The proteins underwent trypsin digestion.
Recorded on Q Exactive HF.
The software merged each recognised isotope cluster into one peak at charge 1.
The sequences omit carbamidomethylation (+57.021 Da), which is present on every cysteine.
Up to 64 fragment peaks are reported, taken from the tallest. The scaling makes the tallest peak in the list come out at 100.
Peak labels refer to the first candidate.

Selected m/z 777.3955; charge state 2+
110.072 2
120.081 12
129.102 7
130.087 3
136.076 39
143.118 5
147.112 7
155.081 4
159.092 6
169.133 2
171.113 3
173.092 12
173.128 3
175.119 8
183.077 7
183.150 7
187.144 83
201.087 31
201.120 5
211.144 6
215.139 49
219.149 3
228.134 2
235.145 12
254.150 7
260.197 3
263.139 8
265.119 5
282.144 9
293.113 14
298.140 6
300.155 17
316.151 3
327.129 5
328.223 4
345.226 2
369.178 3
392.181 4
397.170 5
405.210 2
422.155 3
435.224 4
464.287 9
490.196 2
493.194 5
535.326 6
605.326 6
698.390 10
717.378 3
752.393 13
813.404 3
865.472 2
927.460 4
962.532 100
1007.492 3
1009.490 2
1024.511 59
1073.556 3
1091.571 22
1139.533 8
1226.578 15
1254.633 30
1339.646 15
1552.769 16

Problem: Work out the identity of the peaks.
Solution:
- F immonium, 120.08
- Y immonium, 136.08
- internal AV-CO, 143.12
- internal AV, 171.11
- a2, 173.09
- y1, 175.12
- b2-H2O, 183.08
- internal PI-CO, 183.15
- internal IT-CO, 187.14
- b2, 201.09
- internal PI, 211.14
- internal IT, 215.14
- internal VY-CO, 235.15
- internal VY, 263.14
- internal YE-CO, 265.12
- b3-H2O, 282.14
- internal YE, 293.11
- b3, 300.16
- internal VYE, 392.18
- y3, 405.21
- y5, 605.33
- y6, 752.39
- y7, 865.47
- y8, 962.53
- y9-H2O, 1073.56
- y9, 1091.57
- y10, 1254.63

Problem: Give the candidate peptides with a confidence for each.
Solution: EAVYEPIFSITER (prob. 0.99)

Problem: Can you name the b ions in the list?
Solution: b2 and b3.